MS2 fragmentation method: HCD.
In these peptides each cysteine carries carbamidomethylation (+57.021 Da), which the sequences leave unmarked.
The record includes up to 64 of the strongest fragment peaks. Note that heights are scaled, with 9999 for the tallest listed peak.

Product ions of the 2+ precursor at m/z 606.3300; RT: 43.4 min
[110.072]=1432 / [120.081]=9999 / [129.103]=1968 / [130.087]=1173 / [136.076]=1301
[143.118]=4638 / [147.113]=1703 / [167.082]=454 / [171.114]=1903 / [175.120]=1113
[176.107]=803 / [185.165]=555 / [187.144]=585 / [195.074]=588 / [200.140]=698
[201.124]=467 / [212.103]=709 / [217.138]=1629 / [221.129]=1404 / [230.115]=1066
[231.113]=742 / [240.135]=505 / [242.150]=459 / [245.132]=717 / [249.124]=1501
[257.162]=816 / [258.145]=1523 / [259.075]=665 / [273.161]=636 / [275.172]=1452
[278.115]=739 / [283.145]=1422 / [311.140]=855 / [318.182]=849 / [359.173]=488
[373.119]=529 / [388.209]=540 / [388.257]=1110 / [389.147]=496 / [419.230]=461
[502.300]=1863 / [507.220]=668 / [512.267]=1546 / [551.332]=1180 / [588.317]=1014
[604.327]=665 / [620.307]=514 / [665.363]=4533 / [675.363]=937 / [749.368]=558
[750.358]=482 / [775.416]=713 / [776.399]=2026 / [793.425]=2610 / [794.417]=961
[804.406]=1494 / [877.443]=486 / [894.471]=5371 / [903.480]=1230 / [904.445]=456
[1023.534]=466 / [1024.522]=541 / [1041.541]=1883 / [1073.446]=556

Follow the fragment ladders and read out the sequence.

For the precursor at m/z 606.3300 in charge state 2+, the neutral mass is 1210.645 Da.

y ions in order from the C-terminus, measured from water plus a proton (19.018):
y1 147.113: +128.095 = K
y2 275.172: +128.059 = Q
y3 388.257: +113.085 = L/I
y4 502.300: +114.043 = N
y5 665.363: +163.063 = Y
y6 793.425: +128.062 = Q
y7 894.471: +101.046 = T
y8 1041.541: +147.070 = F
What remains between the final y ion and the whole peptide (MH+)? 170.11 = a gap that fits A + V, or G + L/I (order open)

Beginning at a proton (1.007), read the b ions from the N-terminus:
b2 171.114: +170.107 = a gap that fits A + V, or G + L/I (order open)
b3 318.182: +147.068 = F
b4 419.230: +101.048 = T

Putting the steps together: <gap 170.107>FTQYNLQK. This is not a full sequence. Leu and Ile weigh the same, so both are written L.

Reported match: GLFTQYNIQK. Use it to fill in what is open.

Gap 170.107 -> GL (170.106)
The whole peptide comes to 1210.635 Da, against 1210.645 measured.

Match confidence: secure
Peak assignments: y1 147.113 | y2 275.172 | y3 388.257 | y4 502.300 | y5 665.363 | y6 793.425 | y7 894.471 | y8 1041.541 | b2 171.114 | b3 318.182 | b4 419.230 | y1-H2O 129.103 | y1-NH3 130.087 | y2-H2O 257.162 | y2-NH3 258.145 | y6-NH3 776.399 | y7-NH3 877.443 | y8-H2O 1023.534 | y8-NH3 1024.522 | y8-H2O++ 512.267 | a2 143.118 | int(TQ-H2O) 212.103 | int(FT-CO) 221.129 | int(TQ) 230.115 | int(FT-H2O) 231.113 | int(IQ) 242.150 | int(FT) 249.124 | int(YN) 278.115 | int(TQYN) 507.220 | imm F 120.081 | imm Y 136.076